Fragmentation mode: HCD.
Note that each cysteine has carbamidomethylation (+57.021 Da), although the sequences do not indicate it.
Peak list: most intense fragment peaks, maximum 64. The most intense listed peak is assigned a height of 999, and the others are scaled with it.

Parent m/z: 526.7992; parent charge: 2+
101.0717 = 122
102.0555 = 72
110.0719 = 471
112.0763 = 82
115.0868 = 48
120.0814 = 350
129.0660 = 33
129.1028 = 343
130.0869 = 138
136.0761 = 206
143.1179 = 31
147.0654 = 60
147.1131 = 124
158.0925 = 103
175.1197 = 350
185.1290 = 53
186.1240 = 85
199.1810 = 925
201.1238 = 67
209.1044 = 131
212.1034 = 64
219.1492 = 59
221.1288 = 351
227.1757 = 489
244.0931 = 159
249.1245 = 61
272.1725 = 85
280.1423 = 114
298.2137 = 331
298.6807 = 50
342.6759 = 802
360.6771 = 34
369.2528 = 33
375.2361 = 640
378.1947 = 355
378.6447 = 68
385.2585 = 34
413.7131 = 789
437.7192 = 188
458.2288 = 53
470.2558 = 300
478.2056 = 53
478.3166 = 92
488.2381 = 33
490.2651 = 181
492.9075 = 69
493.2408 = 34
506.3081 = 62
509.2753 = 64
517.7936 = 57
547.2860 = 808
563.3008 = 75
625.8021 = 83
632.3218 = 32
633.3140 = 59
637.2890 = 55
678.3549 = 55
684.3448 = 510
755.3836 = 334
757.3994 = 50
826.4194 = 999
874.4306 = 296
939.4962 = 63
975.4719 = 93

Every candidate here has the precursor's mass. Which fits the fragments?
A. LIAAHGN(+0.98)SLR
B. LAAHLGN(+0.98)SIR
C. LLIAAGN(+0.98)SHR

A; LIAAHGN(+0.98)SLR. For the b and y ions, the match counts are 17 for A, 9 for B and 6 for C.

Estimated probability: 99%
Fragment ions:
- 110.0719: imm H
- 158.0925: y1-NH3
- 175.1197: y1
- 185.1290: internal IA
- 199.1810: a2
- 201.1238: internal SL
- 209.1044: internal AH
- 227.1757: b2
- 280.1423: internal AAH
- 298.2137: b3
- 342.6759: y6++
- 369.2528: b4
- 375.2361: y3
- 378.1947: y7++
- 413.7131: y8++
- 470.2558: y9++
- 478.3166: a5
- 490.2651: y4
- 506.3081: b5
- 517.7936: p-H2O++
- 547.2860: y5
- 678.3549: b7
- 684.3448: y6
- 755.3836: y7
- 826.4194: y8
- 939.4962: y9